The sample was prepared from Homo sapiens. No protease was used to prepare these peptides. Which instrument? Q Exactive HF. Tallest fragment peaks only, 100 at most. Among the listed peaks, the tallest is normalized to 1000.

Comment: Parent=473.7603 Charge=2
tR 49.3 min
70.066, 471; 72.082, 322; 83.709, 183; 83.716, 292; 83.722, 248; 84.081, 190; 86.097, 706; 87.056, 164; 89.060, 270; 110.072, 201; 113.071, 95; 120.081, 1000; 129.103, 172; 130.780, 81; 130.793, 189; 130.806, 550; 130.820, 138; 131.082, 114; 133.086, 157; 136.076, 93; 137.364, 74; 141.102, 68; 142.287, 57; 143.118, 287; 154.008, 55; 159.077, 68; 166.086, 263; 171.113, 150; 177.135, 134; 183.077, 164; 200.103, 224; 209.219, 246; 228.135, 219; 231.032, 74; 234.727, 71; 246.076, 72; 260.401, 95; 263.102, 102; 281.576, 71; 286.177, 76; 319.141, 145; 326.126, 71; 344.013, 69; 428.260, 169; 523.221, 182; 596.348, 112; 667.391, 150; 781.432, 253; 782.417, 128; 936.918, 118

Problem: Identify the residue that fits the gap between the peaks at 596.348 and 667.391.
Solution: The match is alanine (A): gap 71.043, residue mass 71.037.

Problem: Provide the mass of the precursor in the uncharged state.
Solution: 945.506 Da, which is the difference m/z − 1.00728 multiplied by 2.

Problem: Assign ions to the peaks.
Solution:
y1: 166.09
b2: 159.08
b4: 428.26
b6: 596.35
b7: 667.39
b8: 781.43
y2-NH3: 263.10
a2: 131.08
immonium P: 70.07
immonium L/I: 86.10
immonium N: 87.06
immonium F: 120.08

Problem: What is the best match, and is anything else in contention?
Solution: {"GTIRPAANF": "99%"}